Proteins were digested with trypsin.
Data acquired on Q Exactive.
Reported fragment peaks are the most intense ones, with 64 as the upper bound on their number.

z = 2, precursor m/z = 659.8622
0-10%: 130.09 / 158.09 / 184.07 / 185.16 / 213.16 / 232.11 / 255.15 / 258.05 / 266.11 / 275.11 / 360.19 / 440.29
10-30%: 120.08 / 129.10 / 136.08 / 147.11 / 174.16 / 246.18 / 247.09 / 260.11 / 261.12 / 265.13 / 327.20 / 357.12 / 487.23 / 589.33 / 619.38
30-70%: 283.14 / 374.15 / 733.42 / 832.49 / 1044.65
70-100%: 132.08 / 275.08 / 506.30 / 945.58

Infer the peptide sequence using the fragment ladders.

At charge 2+, a precursor m/z of 659.8622 gives a neutral mass of 1317.710 Da.

y fragments, read from the C-terminus, starting with one water and one proton (19.018):
y1 147.11: +128.09 = K
y2 246.18: +99.07 = V
y4 506.30: +260.12 = a mass that would fit L/I + M(+15.99), or P + Y
y5 619.38: +113.08 = L/I
y6 733.42: +114.04 = N
y7 832.49: +99.07 = V
y8 945.58: +113.09 = L/I
y9 1044.65: +99.07 = V
Difference between MH+ and the last y ion: 274.07 = a mass that would fit C(+57.02) + N

b-ion series, N-terminus onward, starting at 1.007 (a proton):
b2 275.08: +274.07 = a mass that would fit C(+57.02) + N
b3 374.15: +99.07 = V
b4 487.23: +113.08 = L/I

These steps get as far as {274.07}VLVNL{260.12}VK, leaving the gaps open. L is written for L/I.

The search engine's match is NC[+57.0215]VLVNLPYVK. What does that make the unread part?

274.07 Da is NC[+57.0215], whose residues add up to 274.074.
260.12 Da is PY, whose residues add up to 260.116.
Total: 1317.711 Da calculated, 1317.710 Da from the precursor.

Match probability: 0.99
Peak identities: y1-H2O at 129.10 | y1-NH3 at 130.09 | Imm-Y at 136.08 | y1 at 147.11 | VL-CO internal at 185.16 | VL internal at 213.16 | C[+57.0215]V-CO internal at 232.11 | y2 at 246.18 | a2 at 247.09 | b2-NH3 at 258.05 | C[+57.0215]V internal at 260.11 | PY internal at 261.12 | b2 at 275.08 | LVN internal at 327.20 | b3-NH3 at 357.12 | PYV internal at 360.19 | b3 at 374.15 | LVNL internal at 440.29 | b4 at 487.23 | y4 at 506.30 | y5 at 619.38 | y6 at 733.42 | y7 at 832.49 | y8 at 945.58 | y9 at 1044.65